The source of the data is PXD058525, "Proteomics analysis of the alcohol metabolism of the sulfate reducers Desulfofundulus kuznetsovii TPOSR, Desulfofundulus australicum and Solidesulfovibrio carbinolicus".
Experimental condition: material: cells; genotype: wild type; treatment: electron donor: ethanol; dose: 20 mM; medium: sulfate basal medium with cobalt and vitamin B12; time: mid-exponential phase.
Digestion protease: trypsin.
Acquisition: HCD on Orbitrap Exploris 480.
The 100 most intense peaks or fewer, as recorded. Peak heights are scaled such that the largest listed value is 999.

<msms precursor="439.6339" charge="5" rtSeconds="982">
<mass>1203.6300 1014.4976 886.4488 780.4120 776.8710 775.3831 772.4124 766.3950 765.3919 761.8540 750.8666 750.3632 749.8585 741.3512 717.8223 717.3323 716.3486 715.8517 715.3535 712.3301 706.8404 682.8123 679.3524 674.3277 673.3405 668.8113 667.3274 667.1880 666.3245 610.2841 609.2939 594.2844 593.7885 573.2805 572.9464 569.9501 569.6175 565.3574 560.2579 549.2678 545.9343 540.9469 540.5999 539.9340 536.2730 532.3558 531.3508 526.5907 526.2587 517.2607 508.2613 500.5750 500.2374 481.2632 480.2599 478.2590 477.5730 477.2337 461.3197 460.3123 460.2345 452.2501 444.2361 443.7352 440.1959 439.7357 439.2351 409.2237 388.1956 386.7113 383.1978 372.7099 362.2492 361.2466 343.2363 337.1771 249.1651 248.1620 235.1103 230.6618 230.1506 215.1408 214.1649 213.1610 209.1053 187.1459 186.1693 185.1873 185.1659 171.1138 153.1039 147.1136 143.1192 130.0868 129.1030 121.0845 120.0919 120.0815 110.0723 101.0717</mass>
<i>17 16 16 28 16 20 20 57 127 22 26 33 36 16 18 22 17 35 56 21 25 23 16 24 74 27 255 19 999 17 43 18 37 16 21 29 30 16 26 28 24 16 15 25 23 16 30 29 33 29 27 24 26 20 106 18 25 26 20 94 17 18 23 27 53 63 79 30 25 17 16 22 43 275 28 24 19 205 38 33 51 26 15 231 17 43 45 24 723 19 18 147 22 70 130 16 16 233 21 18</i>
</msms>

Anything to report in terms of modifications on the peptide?
No, there is none to report.

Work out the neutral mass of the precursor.
(m/z − 1.00728) × 5 = 2193.133 Da.

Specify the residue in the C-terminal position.
The residue is lysine (K).

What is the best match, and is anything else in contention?
VIAHDHVNQGDKDFSAVLTK
Est. probability: 99%
Other possibilities: none close

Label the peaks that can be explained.
147.1136 -> y1, 248.1620 -> y2, 361.2466 -> y3, 460.3123 -> y4, 230.6618 -> y4²⁺, 531.3508 -> y5, 213.1610 -> b2, 673.3405 -> b6, 337.1771 -> b6²⁺, 772.4124 -> b7, 386.7113 -> b7²⁺, 886.4488 -> b8, 443.7352 -> b8²⁺, 536.2730 -> b10²⁺, 593.7885 -> b11²⁺, 715.3535 -> b13²⁺, 477.2337 -> b13³⁺, 526.2587 -> b14³⁺, 129.1030 -> y1-H2O, 130.0868 -> y1-NH3, 230.1506 -> y2-H2O, 343.2363 -> y3-H2O, 706.8404 -> b13-NH3²⁺, 185.1659 -> a2, 143.1192 -> int(AV-CO), 171.1138 -> int(AV), 187.1459 -> int(LT-CO), 209.1053 -> int(AH), 215.1408 -> int(LT), 235.1103 -> int(FS), 101.0717 -> immonium Q, 110.0723 -> immonium H, 120.0815 -> immonium F, 121.0845 -> immonium F+i, 186.1693 -> a2+i, 214.1649 -> b2+i, 249.1651 -> y2+i, 362.2492 -> y3+i, 444.2361 -> b8²⁺+i, 461.3197 -> y4+i, 477.5730 -> b13³⁺+i, 526.5907 -> b14³⁺+i, 532.3558 -> y5+i, 715.8517 -> b13²⁺+i, 716.3486 -> b13²⁺+2i
Another precursor seems to contribute: LVGEAFSR, charge 2, m/z 439.74; its peaks: 409.2237 -> y3, 480.2599 -> y4, 666.3245 -> y6, 765.3919 -> y7